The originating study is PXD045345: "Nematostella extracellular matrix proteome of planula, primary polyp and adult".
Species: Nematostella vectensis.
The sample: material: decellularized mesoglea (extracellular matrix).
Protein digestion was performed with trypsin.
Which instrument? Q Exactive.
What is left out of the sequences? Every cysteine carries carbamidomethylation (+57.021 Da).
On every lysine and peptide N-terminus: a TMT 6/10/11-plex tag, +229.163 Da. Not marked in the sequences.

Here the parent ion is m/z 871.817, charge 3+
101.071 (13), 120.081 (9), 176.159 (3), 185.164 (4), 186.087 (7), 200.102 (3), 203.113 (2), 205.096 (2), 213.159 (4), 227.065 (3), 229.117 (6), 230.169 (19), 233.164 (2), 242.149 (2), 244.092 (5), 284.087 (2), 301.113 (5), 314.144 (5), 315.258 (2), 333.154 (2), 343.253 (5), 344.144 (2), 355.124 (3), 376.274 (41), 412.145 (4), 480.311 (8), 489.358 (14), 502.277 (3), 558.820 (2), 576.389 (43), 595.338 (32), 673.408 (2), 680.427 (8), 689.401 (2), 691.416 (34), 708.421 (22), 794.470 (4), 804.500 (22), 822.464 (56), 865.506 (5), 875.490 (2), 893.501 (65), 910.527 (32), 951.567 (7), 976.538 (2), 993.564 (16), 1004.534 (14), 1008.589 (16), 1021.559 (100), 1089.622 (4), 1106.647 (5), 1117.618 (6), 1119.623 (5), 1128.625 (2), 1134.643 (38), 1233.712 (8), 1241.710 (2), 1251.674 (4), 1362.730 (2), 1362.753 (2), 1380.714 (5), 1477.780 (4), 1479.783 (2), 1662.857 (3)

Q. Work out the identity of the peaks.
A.
mz,ion
376.274,y1 +K
489.358,y2 +L
576.389,y3 +S
691.416,y4 +D
804.500,y5 +L
951.567,y6 +F
1008.589,y7 +G
1251.674,y9 +DQ
1380.714,y10 +E
1479.783,y11 +V
343.253,b1 +L
480.311,b2 +H
595.338,b3 +D
708.421,b4 +I
822.464,b5 +N
893.501,b6 +A
1021.559,b7 +Q
1134.643,b8 +L
1233.712,b9 +V
1362.753,b10 +E
1477.780,b11 +D
1662.857,b13 +QG
673.408,y4-H2O
1119.623,y8-NH3
875.490,b6-H2O
1004.534,b7-NH3
502.277,b7-H2O^2
1117.618,b8-NH3
558.820,b8-H2O^2
315.258,a1
680.427,a4
794.470,a5
865.506,a6
993.564,a7
1106.647,a8
185.164,internal LV-CO
186.087,internal NA
200.102,internal AQ
205.096,internal GF
213.159,internal LV
229.117,internal DI
242.149,internal QL
244.092,internal DQ
301.113,internal DQG
314.144,internal NAQ
333.154,internal QGF
344.144,internal VED
101.071,immonium Q
120.081,immonium F
230.169,tag ion

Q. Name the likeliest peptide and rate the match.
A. LHDINAQLVEDQGFLDSLK
Chance of being right: 99%

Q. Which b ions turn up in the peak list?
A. b1, b2, b3, b4, b5, b6, b7, b8, b9, b10, b11 and b13.

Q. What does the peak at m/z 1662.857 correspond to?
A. Ion: b13. m/z: 1662.857. Corresponds to the first 13 residues (LHDINAQLVEDQG), charge 1+.